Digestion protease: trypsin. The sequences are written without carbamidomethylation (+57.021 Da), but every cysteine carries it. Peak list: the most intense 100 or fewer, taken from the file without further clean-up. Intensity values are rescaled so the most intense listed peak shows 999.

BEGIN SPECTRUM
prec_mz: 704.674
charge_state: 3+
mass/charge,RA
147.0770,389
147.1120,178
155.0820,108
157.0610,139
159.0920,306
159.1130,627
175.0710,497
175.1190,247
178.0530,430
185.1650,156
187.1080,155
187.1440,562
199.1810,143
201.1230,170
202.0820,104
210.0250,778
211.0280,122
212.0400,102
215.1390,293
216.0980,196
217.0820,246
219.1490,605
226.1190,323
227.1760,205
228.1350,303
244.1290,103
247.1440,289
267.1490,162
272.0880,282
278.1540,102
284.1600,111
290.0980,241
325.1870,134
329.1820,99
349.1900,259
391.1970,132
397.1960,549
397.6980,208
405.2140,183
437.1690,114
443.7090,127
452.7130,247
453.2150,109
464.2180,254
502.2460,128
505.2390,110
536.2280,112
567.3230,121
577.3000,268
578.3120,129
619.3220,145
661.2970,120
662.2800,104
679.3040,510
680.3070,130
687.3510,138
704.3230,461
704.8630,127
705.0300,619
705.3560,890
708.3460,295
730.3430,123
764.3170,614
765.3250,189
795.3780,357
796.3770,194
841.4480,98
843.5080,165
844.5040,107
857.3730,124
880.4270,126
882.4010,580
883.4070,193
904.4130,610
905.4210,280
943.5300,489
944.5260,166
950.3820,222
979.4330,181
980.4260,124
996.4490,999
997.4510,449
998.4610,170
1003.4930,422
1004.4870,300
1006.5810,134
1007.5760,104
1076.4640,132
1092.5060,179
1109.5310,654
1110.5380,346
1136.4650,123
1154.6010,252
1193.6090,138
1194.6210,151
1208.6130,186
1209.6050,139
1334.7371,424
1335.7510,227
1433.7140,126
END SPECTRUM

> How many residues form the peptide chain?
19 amino acid residues.

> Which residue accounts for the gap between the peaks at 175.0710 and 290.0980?
The spacing of 115.0270 matches aspartate (D), whose residue mass is 115.0269.

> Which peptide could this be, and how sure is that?
SSDFKNPQVLNSSMLDAMK, 99%

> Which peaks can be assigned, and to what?
a2 = 147.08; y1 = 147.11; b2-H2O = 157.06; b2 = 175.07; b3-H2O = 272.09; y2 = 278.15; b3 = 290.10; internal PQV = 325.19; y3 = 349.19; internal DFK = 391.20; b4 = 437.17; b8-H2O++ = 443.71; b8++ = 452.71; b8++ isotope = 453.22; y4 = 464.22; b9++ = 502.25; internal DFKN = 505.24; y5 = 577.30; b6-H2O = 661.30; b6-NH3 = 662.28; b6 = 679.30; b6 isotope = 680.31; y6 = 708.35; y7 = 795.38; y7 isotope = 796.38; y8 = 882.40; y8 isotope = 883.41; b8 = 904.41; b8 isotope = 905.42; y9-NH3 = 979.43; y9 = 996.45; y9 isotope = 997.45; y9 2nd isotope = 998.46; b9 = 1003.49; y10-NH3 = 1092.51; y10 = 1109.53; y10 isotope = 1110.54; y11 = 1208.61; y13 = 1433.71

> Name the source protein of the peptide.
YTH domain-containing protein ECT1 (ECT1, Q3MK94), residues 204 to 222; it is shared, with other genes numbering 3.

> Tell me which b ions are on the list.
b2, b3, b4, b6, b8 and b9.

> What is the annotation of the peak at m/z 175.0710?
The ion b2 accounts for m/z 175.0710: the first 2 residues (SS), charge 1+.